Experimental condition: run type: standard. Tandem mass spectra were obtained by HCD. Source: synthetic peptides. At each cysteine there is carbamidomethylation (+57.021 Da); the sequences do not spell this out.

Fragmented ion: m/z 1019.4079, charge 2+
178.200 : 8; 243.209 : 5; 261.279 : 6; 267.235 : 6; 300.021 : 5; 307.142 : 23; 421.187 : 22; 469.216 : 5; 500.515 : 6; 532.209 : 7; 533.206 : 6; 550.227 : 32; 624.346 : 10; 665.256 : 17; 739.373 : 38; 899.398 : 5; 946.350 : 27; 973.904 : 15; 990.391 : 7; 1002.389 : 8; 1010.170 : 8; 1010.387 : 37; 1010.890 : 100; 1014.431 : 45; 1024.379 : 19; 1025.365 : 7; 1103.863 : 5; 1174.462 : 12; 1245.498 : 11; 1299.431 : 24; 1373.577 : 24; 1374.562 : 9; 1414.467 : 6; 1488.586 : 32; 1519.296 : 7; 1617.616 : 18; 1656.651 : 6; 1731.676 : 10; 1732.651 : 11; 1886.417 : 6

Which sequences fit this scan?
  RGPALEDCDCAQDENCK (confidence 99%)

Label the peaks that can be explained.
307.142: y2, 421.187: y3, 550.227: y4, 665.256: y5, 1024.379: y8, 1299.431: y10, 1414.467: y11, 624.346: b6, 739.373: b7, 899.398: b8, 1014.431: b9, 1174.462: b10, 1245.498: b11, 1373.577: b12, 1488.586: b13, 1617.616: b14, 1731.676: b15, 946.350: b16²⁺, 533.206: y4-NH3, 1010.387: parent-H2O²⁺, 1010.890: parent-NH3²⁺

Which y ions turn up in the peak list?
y2, y3, y4, y5, y8, y10 and y11.

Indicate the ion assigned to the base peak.
At m/z 1010.890 the ion is parent-NH3²⁺, which denotes the whole peptide after loss of ammonia.